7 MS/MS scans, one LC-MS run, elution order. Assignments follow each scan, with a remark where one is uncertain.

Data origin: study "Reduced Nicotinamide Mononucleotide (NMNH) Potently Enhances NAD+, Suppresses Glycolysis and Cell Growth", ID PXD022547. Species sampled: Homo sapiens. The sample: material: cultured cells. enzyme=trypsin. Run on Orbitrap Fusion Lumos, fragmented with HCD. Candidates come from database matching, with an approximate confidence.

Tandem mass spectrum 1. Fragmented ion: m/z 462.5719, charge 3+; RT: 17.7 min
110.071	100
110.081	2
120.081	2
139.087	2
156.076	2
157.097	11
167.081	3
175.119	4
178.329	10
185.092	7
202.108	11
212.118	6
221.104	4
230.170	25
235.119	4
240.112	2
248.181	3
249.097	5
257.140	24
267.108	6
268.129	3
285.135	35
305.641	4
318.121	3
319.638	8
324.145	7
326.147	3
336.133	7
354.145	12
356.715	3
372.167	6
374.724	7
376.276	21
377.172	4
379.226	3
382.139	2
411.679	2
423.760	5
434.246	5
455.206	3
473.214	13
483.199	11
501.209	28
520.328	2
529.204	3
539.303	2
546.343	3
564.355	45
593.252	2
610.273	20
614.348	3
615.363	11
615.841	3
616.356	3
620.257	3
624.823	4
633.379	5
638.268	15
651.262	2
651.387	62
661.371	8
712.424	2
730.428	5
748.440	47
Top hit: HFSEHPSTSK[TMT6plex] - very strong, 99%
What each peak is: 110.071 -> Imm-H; 120.081 -> Imm-F; 157.097 -> int. PS-28; 167.081 -> int. PS-18; 185.092 -> int. PS; 230.170 -> intact tag; 235.119 -> int. HP; 249.097 -> int. EH-18; 257.140 -> a2; 267.108 -> int. EH; 285.135 -> b2; 319.638 -> b5^2; 372.167 -> b3; 374.724 -> y5^2; 376.276 -> y1; 411.679 -> b7^2; 434.246 -> y6-18^2; 473.214 -> a4; 483.199 -> b4-18; 501.209 -> b4; 546.343 -> y3-18; 564.355 -> y3; 610.273 -> a5; 620.257 -> b5-18; 624.823 -> y9^2; 633.379 -> y4-18; 638.268 -> b5; 651.387 -> y4; 730.428 -> y5-18; 748.440 -> y5

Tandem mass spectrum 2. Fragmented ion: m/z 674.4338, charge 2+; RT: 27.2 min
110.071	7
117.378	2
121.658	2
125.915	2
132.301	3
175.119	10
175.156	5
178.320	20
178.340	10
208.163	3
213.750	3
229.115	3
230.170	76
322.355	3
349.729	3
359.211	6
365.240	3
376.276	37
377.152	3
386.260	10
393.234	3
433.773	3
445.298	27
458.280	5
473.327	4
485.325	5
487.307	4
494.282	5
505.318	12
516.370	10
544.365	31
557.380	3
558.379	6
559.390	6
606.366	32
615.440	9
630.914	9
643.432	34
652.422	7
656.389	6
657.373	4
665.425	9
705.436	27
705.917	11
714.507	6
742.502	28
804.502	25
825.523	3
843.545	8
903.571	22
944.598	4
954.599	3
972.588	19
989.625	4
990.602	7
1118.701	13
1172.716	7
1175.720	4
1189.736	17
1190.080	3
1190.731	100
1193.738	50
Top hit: SK[TMT6plex]VVVTEK[TMT6plex] - very strong, 99%
What each peak is: 230.170 -> intact tag; 376.276 -> y1; 445.298 -> b2; 487.307 -> y2-18; 505.318 -> y2; 516.370 -> a3; 544.365 -> b3; 606.366 -> y3; 615.440 -> a4; 630.914 -> y7^2; 643.432 -> b4; 665.425 -> parent-18^2; 705.436 -> y4; 714.507 -> a5; 742.502 -> b5; 804.502 -> y5; 843.545 -> b6; 903.571 -> y6; 944.598 -> a7; 972.588 -> b7

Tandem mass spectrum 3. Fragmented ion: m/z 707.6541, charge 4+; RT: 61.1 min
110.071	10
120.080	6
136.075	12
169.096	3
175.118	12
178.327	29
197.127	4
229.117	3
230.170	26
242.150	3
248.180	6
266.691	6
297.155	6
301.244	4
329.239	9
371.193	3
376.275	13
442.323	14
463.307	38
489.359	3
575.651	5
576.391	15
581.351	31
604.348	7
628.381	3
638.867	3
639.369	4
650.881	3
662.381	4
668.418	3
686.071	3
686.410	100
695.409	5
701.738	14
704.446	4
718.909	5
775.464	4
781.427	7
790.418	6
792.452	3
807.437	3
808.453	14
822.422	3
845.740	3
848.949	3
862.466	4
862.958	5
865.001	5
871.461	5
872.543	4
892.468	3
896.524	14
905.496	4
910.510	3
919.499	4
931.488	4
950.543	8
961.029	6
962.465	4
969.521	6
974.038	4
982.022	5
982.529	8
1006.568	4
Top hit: QLEVVHTLDGK[TMT6plex]EYITPAQISK[TMT6plex] - strong, 90%
What each peak is: 110.071 -> Imm-H; 136.075 -> Imm-Y; 230.170 -> intact tag; 242.150 -> b2; 297.155 -> int. PAQ; 371.193 -> b3; 376.275 -> y1; 463.307 -> y2; 576.391 -> y3; 704.446 -> y4; 781.427 -> b12-17^2; 790.418 -> b7-17; 807.437 -> b7; 862.466 -> b13-18^2; 862.958 -> b13-17^2; 871.461 -> b13^2; 872.543 -> y6; 919.499 -> b14-17^2; 969.521 -> b15-18^2

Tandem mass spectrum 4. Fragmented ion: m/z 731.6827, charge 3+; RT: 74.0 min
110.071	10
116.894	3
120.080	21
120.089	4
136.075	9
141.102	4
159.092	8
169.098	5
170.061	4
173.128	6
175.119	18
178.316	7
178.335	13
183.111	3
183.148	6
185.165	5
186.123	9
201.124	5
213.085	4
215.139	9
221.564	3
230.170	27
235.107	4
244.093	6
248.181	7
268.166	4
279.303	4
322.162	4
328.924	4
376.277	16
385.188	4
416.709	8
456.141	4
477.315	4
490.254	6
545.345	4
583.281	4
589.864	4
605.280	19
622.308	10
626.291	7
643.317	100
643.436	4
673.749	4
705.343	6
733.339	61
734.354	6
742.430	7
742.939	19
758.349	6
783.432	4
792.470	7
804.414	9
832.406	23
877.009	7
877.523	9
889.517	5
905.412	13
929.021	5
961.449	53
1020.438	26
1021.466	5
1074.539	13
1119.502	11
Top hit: [TMT6plex]-EMDQVELVDFDPNQER - very strong, 99%
What each peak is: 120.080 -> Imm-F; 175.119 -> y1; 213.085 -> int. DP; 230.170 -> intact tag; 244.093 -> int. DQ; 322.162 -> y5^2; 490.254 -> b2; 605.280 -> b3; 626.291 -> y5-17; 643.317 -> y5; 705.343 -> a4; 733.339 -> b4; 758.349 -> y6; 804.414 -> a5; 832.406 -> b5; 905.412 -> y7; 961.449 -> b6; 1020.438 -> y8; 1074.539 -> b7; 1119.502 -> y9

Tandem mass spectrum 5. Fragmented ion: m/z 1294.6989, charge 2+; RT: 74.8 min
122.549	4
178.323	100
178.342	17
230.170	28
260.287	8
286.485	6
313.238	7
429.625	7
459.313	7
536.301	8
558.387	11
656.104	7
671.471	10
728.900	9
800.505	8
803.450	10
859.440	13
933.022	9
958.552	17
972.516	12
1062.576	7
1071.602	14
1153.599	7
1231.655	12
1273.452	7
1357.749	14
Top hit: TK[TMT6plex]VIESTQDLGNDLAGVMALQR - strong, 90%
What each peak is: 230.170 -> intact tag; 459.313 -> b2; 558.387 -> b3; 671.471 -> b4; 800.505 -> b5; 958.552 -> y9; 1231.655 -> b9; 1357.749 -> y13

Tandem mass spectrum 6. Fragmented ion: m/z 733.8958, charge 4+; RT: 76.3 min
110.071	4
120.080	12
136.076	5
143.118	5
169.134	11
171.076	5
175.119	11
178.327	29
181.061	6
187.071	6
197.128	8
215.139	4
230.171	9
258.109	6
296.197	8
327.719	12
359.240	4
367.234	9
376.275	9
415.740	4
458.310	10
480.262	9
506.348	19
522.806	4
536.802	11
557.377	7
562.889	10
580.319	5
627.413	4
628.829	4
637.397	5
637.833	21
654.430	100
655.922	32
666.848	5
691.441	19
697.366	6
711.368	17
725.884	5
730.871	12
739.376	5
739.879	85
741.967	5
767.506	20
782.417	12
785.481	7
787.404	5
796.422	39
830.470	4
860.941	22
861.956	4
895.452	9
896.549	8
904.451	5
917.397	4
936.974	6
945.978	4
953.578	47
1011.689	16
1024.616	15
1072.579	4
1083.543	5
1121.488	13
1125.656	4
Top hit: K[TMT6plex]TFSHELSDFGLESTAGEIPVVAIR - moderate, 75% or [TMT6plex]-KTFSHELSDFGLESTAGEIPVVAIR - very weak, 25%
These differ only in where the modification sits.
What each peak is, taking the likeliest candidate: 110.071 -> Imm-H; 120.080 -> Imm-F; 169.134 -> int. PV-28; 175.119 -> y1; 187.071 -> int. GE; 197.128 -> int. PV; 230.171 -> intact tag; 258.109 -> int. AGE; 296.197 -> int. PVV; 327.719 -> y6^2; 359.240 -> y3; 367.234 -> int. PVVA; 415.740 -> b5^2; 458.310 -> y4; 480.262 -> b6^2; 536.802 -> b7^2; 557.377 -> y5; 580.319 -> b8^2; 628.829 -> b9-18^2; 637.397 -> y6-17; 637.833 -> b9^2; 654.430 -> y6; 711.368 -> b10^2; 730.871 -> b11-18^2; 739.879 -> b11^2; 767.506 -> y7; 796.422 -> b12^2; 830.470 -> b5; 860.941 -> b13^2; 895.452 -> b14-18^2; 896.549 -> y8; 904.451 -> b14^2; 945.978 -> b15-18^2; 953.578 -> y9; 1024.616 -> y10; 1125.656 -> y11

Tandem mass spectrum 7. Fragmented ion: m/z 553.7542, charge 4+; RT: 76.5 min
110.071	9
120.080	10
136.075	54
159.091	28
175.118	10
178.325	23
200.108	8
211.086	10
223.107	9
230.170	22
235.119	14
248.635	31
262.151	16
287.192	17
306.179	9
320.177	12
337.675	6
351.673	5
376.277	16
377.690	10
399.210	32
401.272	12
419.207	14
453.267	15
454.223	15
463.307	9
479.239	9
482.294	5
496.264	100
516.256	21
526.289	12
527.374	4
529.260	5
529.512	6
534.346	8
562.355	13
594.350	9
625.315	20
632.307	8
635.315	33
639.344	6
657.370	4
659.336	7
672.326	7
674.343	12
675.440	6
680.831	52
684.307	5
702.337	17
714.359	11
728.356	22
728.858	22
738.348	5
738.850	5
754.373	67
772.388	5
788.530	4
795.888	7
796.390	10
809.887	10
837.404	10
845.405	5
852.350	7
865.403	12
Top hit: [TMT6plex]-GPS[Phospho]WDPFRDWYPHSR - very strong, 98%
What each peak is: 110.071 -> Imm-H; 120.080 -> Imm-F; 136.075 -> Imm-Y; 159.091 -> Imm-W; 175.118 -> y1; 200.108 -> y3^2; 230.170 -> intact tag; 235.119 -> int. PH; 248.635 -> y4^2; 262.151 -> y2; 287.192 -> b1; 399.210 -> y3; 419.207 -> int. FRD; 453.267 -> b3-98; 454.223 -> y10^3; 479.239 -> y4-17; 496.264 -> y4; 516.256 -> int. DPFR; 529.260 -> parent-98^4; 529.512 -> parent-98^4+i; 632.307 -> y9^2; 635.315 -> b9-98^2; 639.344 -> b4-98; 680.831 -> y10^2; 684.307 -> b9^2; 702.337 -> int. PFRDW; 728.356 -> b10-98^2; 728.858 -> b10-98^2+i; 738.348 -> y11^2; 738.850 -> y11^2+i; 754.373 -> b5-98; 809.887 -> b11-98^2; 845.405 -> y6; 852.350 -> b5; 865.403 -> int. PFRDWY